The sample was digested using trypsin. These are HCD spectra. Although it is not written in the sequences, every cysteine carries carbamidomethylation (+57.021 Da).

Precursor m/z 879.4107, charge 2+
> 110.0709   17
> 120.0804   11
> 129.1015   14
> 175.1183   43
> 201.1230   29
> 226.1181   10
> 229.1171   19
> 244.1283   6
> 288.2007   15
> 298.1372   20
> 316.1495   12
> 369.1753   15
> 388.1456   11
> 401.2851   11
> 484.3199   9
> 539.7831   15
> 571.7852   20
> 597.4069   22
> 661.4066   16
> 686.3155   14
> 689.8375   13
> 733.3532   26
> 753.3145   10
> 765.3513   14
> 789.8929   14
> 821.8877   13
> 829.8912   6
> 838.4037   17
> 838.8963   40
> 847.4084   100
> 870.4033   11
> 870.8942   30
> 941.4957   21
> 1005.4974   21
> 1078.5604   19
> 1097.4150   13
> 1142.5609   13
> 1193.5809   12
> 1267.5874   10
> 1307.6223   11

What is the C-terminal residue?
Arginine, i.e. R.

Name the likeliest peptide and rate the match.
DLSANDHNDDIM[Oxidation]LIR
Certainty: near certain, 99%
Lower-ranked matches: none

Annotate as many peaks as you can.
[(175.1183, "y1 +R"), (288.2007, "y2 +I"), (401.2851, "y3 +L"), (661.4066, "y5 +IM[Oxidation]"), (1005.4974, "y8 +NDD"), (1142.5609, "y9 +H"), (571.7852, "y9^2"), (686.3155, "y11^2 +ND"), (765.3513, "y13^2 +SA"), (821.8877, "y14^2 +L"), (229.1171, "b2 +DL"), (316.1495, "b3 +S"), (753.3145, "b7"), (1097.4150, "b10 +NDD"), (484.3199, "y4-CH4SO"), (597.4069, "y5-CH4SO"), (941.4957, "y8-CH4SO"), (1078.5604, "y9-CH4SO"), (539.7831, "y9-CH4SO^2"), (1193.5809, "y10-CH4SO"), (1307.6223, "y11-CH4SO"), (733.3532, "y13-CH4SO^2"), (789.8929, "y14-CH4SO^2"), (298.1372, "b3-H2O"), (369.1753, "b4-H2O"), (201.1230, "a2"), (847.4084, "precursor-CH4SO^2"), (870.4033, "precursor-H2O^2"), (870.8942, "precursor-NH3^2"), (388.1456, "int SAND"), (110.0709, "imm(H)")]

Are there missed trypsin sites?
No site was missed.

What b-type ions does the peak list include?
b2, b3, b7 and b10.

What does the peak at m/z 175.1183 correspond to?
The signal at m/z 175.1183 corresponds to y1, namely the last residue (R), charge 1+.